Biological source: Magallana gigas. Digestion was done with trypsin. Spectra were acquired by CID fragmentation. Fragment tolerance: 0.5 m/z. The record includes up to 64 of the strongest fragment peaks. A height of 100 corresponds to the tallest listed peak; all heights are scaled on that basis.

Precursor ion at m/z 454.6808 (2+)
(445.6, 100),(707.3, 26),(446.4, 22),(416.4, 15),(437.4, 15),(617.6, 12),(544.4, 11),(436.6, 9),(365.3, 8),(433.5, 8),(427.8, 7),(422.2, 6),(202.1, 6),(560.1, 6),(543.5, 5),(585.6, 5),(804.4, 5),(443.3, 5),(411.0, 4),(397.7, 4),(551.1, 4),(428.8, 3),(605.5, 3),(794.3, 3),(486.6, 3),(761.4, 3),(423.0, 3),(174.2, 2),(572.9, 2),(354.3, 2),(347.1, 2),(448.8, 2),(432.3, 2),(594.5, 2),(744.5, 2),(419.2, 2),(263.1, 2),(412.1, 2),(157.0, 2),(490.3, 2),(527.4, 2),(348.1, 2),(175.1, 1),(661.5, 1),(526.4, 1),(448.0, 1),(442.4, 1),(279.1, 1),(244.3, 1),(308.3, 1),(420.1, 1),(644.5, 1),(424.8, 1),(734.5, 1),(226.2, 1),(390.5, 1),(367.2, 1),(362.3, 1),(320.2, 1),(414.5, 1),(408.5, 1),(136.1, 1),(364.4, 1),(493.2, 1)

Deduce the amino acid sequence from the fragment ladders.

In neutral form, the 2+ precursor at m/z 454.6808 has a mass of 907.347 Da.

Series: y; read from: C-terminus; start: water plus a proton (19.018):
y(n) 416.4: +397.4 = a gap, not read here
y(n) 544.4: +128.0 = K/Q
y(n) 707.3: +162.9 = Y
y(n) 794.3: +87.0 = S
Difference between MH+ and the last y ion: 114.1 = N

Reading from the N-terminal end, the b series starts at a proton (1.007):
b2 202.1: +201.1 = possibly N + S (order not shown)
b3 365.3: +163.2 = Y
b(n) 761.4: +396.1 = a gap, not read here
Whole peptide (MH+, less water) minus the last b ion: 128.9 = E

The complement of y 416.4 lies 268.4 from b 761.4: possibly H + M (order not shown)

Putting the steps together: NSY(K/Q)[268.4]E. This is not a full sequence.

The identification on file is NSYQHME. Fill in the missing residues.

268.4 Da is HM, whose residues add up to 268.099.
Whole peptide: calculated 907.349 Da, measured 907.347.

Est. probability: 0.99
Marked peaks: a2 (174.2), b2 (202.1), b3-H2O (347.1), y5++ (354.3), b3 (365.3), y6++ (397.7), y3 (416.4), precursor-H2O++ (445.6), y4 (544.4), y5 (707.3), b6-NH3 (744.5), b6 (761.4), y6 (794.3)